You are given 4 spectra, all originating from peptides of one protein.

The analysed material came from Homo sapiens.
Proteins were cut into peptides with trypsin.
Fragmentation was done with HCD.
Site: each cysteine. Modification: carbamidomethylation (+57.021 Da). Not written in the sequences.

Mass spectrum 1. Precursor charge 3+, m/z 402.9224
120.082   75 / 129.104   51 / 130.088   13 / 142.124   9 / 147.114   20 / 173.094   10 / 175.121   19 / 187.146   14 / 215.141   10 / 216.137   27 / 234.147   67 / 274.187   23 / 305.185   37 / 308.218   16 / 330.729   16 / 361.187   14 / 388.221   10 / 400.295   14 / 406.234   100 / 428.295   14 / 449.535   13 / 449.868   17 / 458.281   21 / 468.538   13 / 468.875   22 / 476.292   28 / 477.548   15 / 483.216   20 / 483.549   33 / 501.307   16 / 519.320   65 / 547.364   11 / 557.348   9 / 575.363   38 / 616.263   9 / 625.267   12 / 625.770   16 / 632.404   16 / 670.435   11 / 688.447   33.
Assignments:
147.114: y1 +K
234.147: y2 +S
305.185: y3 +A
406.234: y4 +T
519.320: y5 +L
632.404: y6 +L
476.292: b4
575.363: b5 +V
688.447: b6 +L
129.104: y1-H2O
130.088: y1-NH3
216.137: y2-H2O
388.221: y4-H2O
501.307: y5-H2O
458.281: b4-H2O
557.348: b5-H2O
670.435: b6-H2O
547.364: a5
173.094: int TA
187.146: int LT-CO
215.141: int LT
428.295: int SKLV
120.082: immonium F
Likeliest peptide: FSKLVLLTASK (very strong)

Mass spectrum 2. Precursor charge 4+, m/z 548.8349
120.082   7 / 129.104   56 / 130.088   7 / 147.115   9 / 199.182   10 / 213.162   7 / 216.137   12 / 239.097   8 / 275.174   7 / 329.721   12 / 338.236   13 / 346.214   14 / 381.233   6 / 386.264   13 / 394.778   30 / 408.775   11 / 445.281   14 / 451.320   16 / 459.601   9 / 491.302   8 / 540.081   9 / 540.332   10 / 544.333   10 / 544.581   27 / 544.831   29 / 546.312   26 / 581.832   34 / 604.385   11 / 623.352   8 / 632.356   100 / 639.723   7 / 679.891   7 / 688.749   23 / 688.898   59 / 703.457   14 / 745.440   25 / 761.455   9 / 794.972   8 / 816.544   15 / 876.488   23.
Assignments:
147.115: y1 +K
275.174: y3 +GA
346.214: y4 +A
445.281: y5 +V
761.455: y8 +STK
381.233: y8++
876.488: y9 +D
546.312: y11++ +SK
581.832: y12++ +A
632.356: y13++ +T
688.898: y14++ +L
459.601: y14+++
745.440: y15++ +L
794.972: y16++ +V
639.723: y19+++ +SKL
688.749: y20+++ +F
491.302: b4
604.385: b5 +L
703.457: b6 +V
816.544: b7 +L
408.775: b7++
129.104: y1-H2O
130.088: y1-NH3
623.352: y13-H2O++
679.891: y14-H2O++
544.333: prec-H2O++++
544.581: prec-NH3++++
213.162: int LV
216.137: int SK
120.082: immonium F
544.831: prec-NH3++++ 13C
Likeliest peptide: KFSKLVLLTASKDSTKVAGAK (very strong)

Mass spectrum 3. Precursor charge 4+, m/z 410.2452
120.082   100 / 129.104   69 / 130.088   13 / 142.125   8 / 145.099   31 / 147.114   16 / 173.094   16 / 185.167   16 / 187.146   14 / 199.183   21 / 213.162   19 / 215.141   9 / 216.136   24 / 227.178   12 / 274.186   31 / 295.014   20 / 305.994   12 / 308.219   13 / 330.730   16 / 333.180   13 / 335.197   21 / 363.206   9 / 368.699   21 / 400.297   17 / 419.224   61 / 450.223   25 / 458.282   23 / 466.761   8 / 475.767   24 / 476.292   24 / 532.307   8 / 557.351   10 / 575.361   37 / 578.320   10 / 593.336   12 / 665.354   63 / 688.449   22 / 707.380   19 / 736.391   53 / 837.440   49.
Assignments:
147.114: y1 +K
335.197: y3 +ST
450.223: y4 +D
578.320: y5 +K
665.354: y6 +S
333.180: y6++
736.391: y7 +A
368.699: y7++
837.440: y8 +T
419.224: y8++
475.767: y9++ +L
532.307: y10++ +L
363.206: b3 +FSK
476.292: b4 +L
575.361: b5 +V
688.449: b6 +L
129.104: y1-H2O
130.088: y1-NH3
466.761: y9-H2O++
458.282: b4-H2O
557.351: b5-H2O
145.099: int TA-CO
173.094: int TA
185.167: int LV-CO
187.146: int LT-CO
199.183: int LL-CO
213.162: int LV
215.141: int LT
216.136: int SK
227.178: int LL
120.082: immonium F
Likeliest peptide: FSKLVLLTASKDSTK (very strong)

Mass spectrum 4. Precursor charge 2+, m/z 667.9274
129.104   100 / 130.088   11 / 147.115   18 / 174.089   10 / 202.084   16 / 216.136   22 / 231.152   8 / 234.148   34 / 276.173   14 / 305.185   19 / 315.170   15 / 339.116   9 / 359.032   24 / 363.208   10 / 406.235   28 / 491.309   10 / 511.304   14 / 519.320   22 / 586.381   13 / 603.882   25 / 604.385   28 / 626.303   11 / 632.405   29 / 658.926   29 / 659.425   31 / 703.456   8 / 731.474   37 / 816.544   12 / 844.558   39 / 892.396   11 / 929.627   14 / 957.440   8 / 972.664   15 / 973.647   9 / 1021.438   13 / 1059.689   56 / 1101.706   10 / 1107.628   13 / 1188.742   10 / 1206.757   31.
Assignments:
147.115: y1 +K
234.148: y2 +S
305.185: y3 +A
406.235: y4 +T
519.320: y5 +L
632.405: y6 +L
731.474: y7 +V
844.558: y8 +L
972.664: y9 +K
1059.689: y10 +S
1206.757: y11 +F
603.882: y11++
276.173: b2 +KF
363.208: b3 +S
604.385: b5 +KL
703.456: b6 +V
816.544: b7 +L
929.627: b8 +L
1101.706: b10 +TA
1188.742: b11 +S
129.104: y1-H2O
130.088: y1-NH3
216.136: y2-H2O
586.381: b5-H2O
658.926: prec-H2O++
659.425: prec-H2O++ 13C
Likeliest peptide: KFSKLVLLTASK (very strong)

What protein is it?
FLYWCH family member 2 (FLYWCH2, Q96CP2).

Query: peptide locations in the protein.
KFSKLVLLTASK (38-49), KFSKLVLLTASKDSTKVAGAK (38-58), FSKLVLLTASK (39-49), FSKLVLLTASKDSTK (39-53).

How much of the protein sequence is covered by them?
Residue count: 21 covered of 140 total (15%).